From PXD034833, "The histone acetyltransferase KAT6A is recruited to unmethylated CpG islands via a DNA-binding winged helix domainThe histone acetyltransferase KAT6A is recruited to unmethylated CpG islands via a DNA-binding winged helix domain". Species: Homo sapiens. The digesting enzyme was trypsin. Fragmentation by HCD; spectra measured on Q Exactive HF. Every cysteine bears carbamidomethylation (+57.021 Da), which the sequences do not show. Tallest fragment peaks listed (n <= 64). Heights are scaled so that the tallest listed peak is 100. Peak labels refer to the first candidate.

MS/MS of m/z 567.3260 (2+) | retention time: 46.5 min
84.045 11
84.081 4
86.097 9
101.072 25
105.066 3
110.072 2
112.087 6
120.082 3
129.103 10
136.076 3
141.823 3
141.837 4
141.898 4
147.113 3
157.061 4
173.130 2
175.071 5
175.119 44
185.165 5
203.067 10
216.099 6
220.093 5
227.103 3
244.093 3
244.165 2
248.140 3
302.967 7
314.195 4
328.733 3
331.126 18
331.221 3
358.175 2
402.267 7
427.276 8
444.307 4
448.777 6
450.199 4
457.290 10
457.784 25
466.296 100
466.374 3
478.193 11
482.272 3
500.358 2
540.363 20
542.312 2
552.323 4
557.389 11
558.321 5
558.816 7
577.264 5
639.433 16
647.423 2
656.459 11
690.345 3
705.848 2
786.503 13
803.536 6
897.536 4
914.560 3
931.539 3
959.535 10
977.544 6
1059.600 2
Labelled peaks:
175.119 y1 +R
331.221 y2 +R
444.307 y3 +I
557.389 y4 +I
656.459 y5 +V
328.733 y5^2
402.267 y6^2 +F
466.296 y7^2 +Q
203.067 b2 +SD
331.126 b3 +Q
478.193 b4 +F
577.264 b5 +V
690.345 b6 +I
959.535 b8 +IR
314.195 y2-NH3
427.276 y3-NH3
540.363 y4-NH3
639.433 y5-NH3
786.503 y6-NH3
914.560 y7-NH3
457.784 y7-NH3^2
175.071 a2
450.199 a4
931.539 a8
558.321 precursor-H2O^2
558.816 precursor-NH3^2
216.099 internal-DQ-CO
244.093 internal-DQ
84.045 imm(Q-NH3)
86.097 imm(L/I)
101.072 imm(Q)
112.087 imm(R-NH3)
120.082 imm(F)
Top candidate: SDQFVIIRR
Reliability: almost certain, 99%
Mods: none
Molecular formula: C50H84N16O14
Mass error: +1.9 ppm
Backbone bonds with an ion: 7 of 8
Species: Homo sapiens
Observed mass: 1132.637 Da
Order taken from the database: S1-D2